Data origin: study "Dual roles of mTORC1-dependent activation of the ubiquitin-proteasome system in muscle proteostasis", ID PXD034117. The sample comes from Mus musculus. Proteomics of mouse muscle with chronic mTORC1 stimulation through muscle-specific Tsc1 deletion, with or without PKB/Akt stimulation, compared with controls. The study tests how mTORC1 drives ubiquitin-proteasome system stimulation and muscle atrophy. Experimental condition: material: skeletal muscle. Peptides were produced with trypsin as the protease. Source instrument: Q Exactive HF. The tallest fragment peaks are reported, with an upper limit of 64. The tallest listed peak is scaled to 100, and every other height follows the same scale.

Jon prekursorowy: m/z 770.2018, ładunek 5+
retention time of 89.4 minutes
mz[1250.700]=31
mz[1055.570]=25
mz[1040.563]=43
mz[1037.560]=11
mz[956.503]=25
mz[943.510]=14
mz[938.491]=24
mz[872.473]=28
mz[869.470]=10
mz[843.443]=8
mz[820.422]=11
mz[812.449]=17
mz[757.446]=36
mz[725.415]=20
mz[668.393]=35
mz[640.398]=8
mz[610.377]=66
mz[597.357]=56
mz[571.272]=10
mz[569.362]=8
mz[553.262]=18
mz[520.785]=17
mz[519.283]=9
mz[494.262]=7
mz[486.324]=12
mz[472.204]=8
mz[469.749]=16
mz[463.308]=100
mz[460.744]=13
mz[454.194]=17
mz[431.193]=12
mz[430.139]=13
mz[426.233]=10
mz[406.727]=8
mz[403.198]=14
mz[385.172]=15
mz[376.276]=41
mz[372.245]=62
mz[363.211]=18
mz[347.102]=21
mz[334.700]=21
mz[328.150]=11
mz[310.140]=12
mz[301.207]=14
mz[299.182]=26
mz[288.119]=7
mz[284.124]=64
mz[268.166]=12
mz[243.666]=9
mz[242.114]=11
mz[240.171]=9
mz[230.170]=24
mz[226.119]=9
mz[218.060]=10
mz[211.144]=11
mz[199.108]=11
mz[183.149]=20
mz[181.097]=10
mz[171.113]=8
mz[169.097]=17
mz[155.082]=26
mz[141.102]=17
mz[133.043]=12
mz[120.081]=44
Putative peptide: [TMT6plex]-AAPQAGSGSVC[Carbamidomethyl]GETASVPGLPTEGSVPLPADFFSK[TMT6plex]
Probability: 0.99
Modifications: a TMT 6/10/11-plex tag on the N-terminus, carbamidomethylation on C11 and a TMT 6/10/11-plex tag on K35
Mass error: +4.5 ppm
Bonds covered: 17 of 34
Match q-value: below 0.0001
Source protein: Microtubule-associated protein tau (Mapt, P10637)
Protein positions: 217-251
Protein's organism: Mus musculus
Precursor neutral mass: 3845.973 Da
Peaks accounted for:
376.276 → y1
463.308 → y2
610.377 → y3
757.446 → y4
872.473 → y5
943.510 → y6
1040.563 → y7
520.785 → y7^2+
1250.700 → y9
301.207 → b1
372.245 → b2
597.357 → b4
668.393 → b5
725.415 → b6
812.449 → b7
869.470 → b8
956.503 → b9
1055.570 → b10
938.491 → b9-H2O
1037.560 → b10-H2O
569.362 → a4
640.398 → a5
141.102 → internal AP-CO
155.082 → internal PG
169.097 → internal AP
171.113 → internal GL
181.097 → internal PT-H2O
183.149 → internal LP-CO
199.108 → internal PT
211.144 → internal LP
218.060 → internal C[Carbamidomethyl]G
226.119 → internal PQ
268.166 → internal PGL
284.124 → internal PAD
288.119 → internal GET
310.140 → internal PTE-H2O
328.150 → internal PTE
347.102 → internal C[Carbamidomethyl]GE
385.172 → internal PTEG
431.193 → internal PADF
472.204 → internal PTEGS
494.262 → internal PLPAD
571.272 → internal PTEGSV
120.081 → Imm-F
133.043 → Imm-C(cam)
230.170 → whole tag